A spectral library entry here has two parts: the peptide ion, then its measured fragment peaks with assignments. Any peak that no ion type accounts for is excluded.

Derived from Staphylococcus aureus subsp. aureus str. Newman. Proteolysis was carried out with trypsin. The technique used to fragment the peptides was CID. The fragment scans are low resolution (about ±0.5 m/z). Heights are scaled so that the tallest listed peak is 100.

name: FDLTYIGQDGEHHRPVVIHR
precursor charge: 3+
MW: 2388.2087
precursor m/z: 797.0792
mz  relative abundance  Annotation
576.03  14  y9²⁺
622.26  11  b5-H2O
640.26  8  b5
669.10  43  y11²⁺
672.15  15  y17³⁺
720.51  11  y6
726.59  13  y12²⁺
748.32  11  y19³⁺ or b13-H2O²⁺
781.60  14  y13-H2O²⁺
819.17  100  y14²⁺
835.59  9  b14²⁺
875.73  75  y15²⁺
957.26  62  y16²⁺
1007.79  27  y17²⁺
1064.45  10  y18²⁺
1133.56  9  y9-NH3
END
ID confidence: 0.99

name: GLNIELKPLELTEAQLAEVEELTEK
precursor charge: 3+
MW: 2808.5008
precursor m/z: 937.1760
mz  relative abundance  Annotation
377.25  20  y3
490.52  7  y4
619.42  17  y5
640.48  11  b6
717.09  7  b13-H2O²⁺
748.50  35  y6
761.61  9  b14²⁺
768.60  9  b7
825.47  25  b15²⁺
847.54  24  y7
882.37  85  b16²⁺
917.85  38  b17²⁺
976.60  49  y8
977.60  9  y8+i
982.38  29  b18²⁺
1021.97  7  y18²⁺
1022.87  14  b19-H2O²⁺
1029.64  13  y9-H2O
1047.72  84  y9
1048.69  17  y9+i
1096.18  18  b20²⁺
1160.87  60  b21²⁺
1217.59  100  b22²⁺
1268.15  21  b23²⁺
1288.83  13  y11
1323.33  9  b24-H2O²⁺
1332.68  16  b24²⁺
END
ID confidence: 0.99